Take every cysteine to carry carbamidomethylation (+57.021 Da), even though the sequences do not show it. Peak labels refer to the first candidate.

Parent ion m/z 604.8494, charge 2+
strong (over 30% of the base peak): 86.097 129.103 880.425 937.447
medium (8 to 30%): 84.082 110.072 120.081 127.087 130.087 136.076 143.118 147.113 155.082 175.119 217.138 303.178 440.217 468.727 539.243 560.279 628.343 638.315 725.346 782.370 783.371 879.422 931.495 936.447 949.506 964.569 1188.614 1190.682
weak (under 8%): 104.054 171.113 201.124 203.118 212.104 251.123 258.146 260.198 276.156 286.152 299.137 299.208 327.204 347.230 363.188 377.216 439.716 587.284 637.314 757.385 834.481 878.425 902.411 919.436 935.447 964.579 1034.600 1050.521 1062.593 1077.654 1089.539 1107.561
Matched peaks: y1 (147.11), y2 (260.20), y3 (347.23), y8 (964.57), y9 (1077.65), b8 (949.51), b9 (1062.59), y1-H2O (129.10), y1-NH3 (130.09), y6-H2O^2 (327.20), b8-H2O (931.50), a2 (217.14), a9 (1034.60), imm(K-NH3) (84.08), imm(L/I) (86.10), imm(M) (104.05), imm(H) (110.07)
First choice: MLHRPNLSLK, 0.99
Mods: none
Error: -1.4 ppm
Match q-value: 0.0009
Precursor neutral mass: 1207.684 Da
Peptide ends: one end was not made by the enzyme
Order not fixed by the main ion series: H3-L7

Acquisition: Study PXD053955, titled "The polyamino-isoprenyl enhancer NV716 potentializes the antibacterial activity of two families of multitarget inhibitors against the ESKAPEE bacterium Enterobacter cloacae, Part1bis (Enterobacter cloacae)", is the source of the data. Source organism: Enterobacter cloacae. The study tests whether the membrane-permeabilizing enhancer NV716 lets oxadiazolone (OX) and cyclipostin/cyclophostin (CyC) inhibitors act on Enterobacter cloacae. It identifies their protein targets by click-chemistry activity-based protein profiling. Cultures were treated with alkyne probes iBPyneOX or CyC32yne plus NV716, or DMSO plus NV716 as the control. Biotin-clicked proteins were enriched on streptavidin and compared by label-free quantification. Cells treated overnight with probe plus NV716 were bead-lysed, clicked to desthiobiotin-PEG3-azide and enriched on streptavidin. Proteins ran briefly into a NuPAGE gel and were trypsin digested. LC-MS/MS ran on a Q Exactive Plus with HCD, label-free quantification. The sample: strain: ATCC 23355; material: cell lysate; extract: streptavidin enrichment of click-labelled proteins. The sample was digested using trypsin. Acquisition instrument: Q Exactive Plus. Charge deconvolution was applied to those fragments whose charge was readable.